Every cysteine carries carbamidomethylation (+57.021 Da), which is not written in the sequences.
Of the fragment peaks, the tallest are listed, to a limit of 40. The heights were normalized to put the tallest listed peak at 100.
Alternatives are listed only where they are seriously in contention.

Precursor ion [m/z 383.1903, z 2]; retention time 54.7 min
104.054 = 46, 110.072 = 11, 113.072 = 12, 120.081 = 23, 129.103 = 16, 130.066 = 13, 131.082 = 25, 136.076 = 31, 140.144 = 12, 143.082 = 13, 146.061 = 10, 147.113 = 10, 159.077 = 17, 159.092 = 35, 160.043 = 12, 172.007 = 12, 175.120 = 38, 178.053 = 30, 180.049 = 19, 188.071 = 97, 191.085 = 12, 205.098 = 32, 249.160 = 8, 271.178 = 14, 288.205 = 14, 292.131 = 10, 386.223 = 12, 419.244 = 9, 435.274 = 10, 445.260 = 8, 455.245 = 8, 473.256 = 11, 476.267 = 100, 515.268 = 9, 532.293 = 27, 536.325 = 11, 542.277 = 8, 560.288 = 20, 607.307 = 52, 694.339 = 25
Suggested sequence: ASMGMLR, probability 0.99
Modifications: none; Elemental formula: C30H56N10O9S2; Calculated monoisotopic mass: 764.3673 Da; Mass error: -1.7 ppm; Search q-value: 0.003; From protein: Rho GTPase-activating protein 5 (ARHGAP5, Q13017); Residues: 861-867; Neutral mass: 764.366 Da; Order taken from the database: none
Annotated peaks: 476.267 -> y4+, 607.307 -> y5+, 104.054 -> immonium M, 175.120 -> y1+, 694.339 -> y6+, 131.082 -> a2+, 159.077 -> b2+, 271.178 -> y2-NH3+, 288.205 -> y2+, 419.244 -> y3+

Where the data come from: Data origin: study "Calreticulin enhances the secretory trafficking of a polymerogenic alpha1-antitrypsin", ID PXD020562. The sample was obtained from Homo sapiens. Sample details: strain: Huh7.5; material: hepatoma cells; treatment: transfected with eYFP-ATZ; extract: GFP-Trap pull-down of eYFP-ATZ. Protein digestion was performed with trypsin. Fragmentation type: HCD.